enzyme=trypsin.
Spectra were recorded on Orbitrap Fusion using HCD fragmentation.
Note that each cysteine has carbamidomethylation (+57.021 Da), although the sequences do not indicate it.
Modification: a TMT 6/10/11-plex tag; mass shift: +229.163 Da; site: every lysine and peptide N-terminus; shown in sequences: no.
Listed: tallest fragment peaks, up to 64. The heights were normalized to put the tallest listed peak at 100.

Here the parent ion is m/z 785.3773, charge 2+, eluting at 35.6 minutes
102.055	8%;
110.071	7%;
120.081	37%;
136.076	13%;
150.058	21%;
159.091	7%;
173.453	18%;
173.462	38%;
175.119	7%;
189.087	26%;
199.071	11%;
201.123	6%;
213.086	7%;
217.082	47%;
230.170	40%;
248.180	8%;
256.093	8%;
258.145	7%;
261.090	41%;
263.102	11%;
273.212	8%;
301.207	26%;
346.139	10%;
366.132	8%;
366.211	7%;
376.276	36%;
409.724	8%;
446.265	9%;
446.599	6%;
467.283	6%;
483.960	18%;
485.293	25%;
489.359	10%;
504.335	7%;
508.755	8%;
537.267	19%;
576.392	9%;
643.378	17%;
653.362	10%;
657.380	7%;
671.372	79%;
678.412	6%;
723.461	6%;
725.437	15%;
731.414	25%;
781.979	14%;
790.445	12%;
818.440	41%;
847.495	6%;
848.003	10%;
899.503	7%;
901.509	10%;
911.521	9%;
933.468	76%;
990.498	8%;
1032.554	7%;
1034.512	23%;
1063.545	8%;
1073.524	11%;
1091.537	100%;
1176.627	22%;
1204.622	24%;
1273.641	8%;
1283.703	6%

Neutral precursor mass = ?
With 1.00728 as the proton mass, (m/z − 1.00728) × 2 = 1568.740 Da.

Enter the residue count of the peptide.
It has 12 residues.

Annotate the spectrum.
102.055 (imm E) | 120.081 (imm F) | 150.058 (y1) | 159.091 (imm W) | 189.087 (int. DT-CO) | 199.071 (int. DT-H2O) | 201.123 (int. LS) | 217.082 (int. DT) | 230.170 (intact tag) | 258.145 (int. GLS) | 261.090 (y2-H2O) | 263.102 (int. FD) | 273.212 (a1) | 301.207 (b1) | 366.132 (y3) | 467.283 (b3-H2O) | 485.293 (b3) | 643.378 (a4) | 653.362 (b4-H2O) | 671.372 (b4) | 790.445 (a5) | 818.440 (b5) | 933.468 (b6) | 1034.512 (b7) | 1063.545 (a8) | 1073.524 (b8-H2O) | 1091.537 (b8) | 1176.627 (a9) | 1204.622 (b9) | 1273.641 (b10-H2O)

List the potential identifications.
{"APSWFDTGLSEM": 0.99}

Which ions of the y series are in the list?
y1 and y3.

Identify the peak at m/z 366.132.
m/z 366.132 = y3; the last 3 residues (SEM), charge 1+.

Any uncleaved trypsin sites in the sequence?
Missed cleavages: none.

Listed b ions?
b1, b3, b4, b5, b6, b7, b8 and b9.